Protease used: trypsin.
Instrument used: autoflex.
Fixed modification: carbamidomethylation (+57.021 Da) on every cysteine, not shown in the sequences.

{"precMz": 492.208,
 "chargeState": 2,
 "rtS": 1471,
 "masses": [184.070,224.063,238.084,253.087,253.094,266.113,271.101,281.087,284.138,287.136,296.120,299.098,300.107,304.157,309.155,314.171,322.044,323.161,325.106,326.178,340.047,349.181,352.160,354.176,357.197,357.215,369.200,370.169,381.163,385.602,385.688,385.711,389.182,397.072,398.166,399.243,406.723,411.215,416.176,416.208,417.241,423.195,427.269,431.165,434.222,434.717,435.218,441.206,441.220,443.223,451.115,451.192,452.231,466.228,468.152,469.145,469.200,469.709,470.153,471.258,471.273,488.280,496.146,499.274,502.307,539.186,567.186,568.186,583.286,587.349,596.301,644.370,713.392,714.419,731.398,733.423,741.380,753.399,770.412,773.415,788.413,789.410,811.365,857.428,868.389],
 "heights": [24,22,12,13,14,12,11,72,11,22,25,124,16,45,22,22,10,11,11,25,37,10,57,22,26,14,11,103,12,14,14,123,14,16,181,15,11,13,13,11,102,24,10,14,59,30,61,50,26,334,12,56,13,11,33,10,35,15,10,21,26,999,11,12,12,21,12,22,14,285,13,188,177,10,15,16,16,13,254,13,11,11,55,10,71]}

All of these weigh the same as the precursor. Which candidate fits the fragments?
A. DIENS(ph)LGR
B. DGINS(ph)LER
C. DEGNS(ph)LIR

DGINS(ph)LER, option B. Matching the b and y ions to the spectrum gives 1 for A, 5 for B and 1 for C.

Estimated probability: 90%
Assignments:
m/z 287.136: y2-17
m/z 304.157: y2
m/z 357.197: y6-98(2+)
m/z 385.711: y7-98(2+)
m/z 399.243: y3-18
m/z 417.241: y3
m/z 443.223: p-98(2+)
m/z 469.200: b5-98
m/z 567.186: b5
m/z 713.392: y6-98
m/z 770.412: y7-98
m/z 811.365: y6
m/z 868.389: y7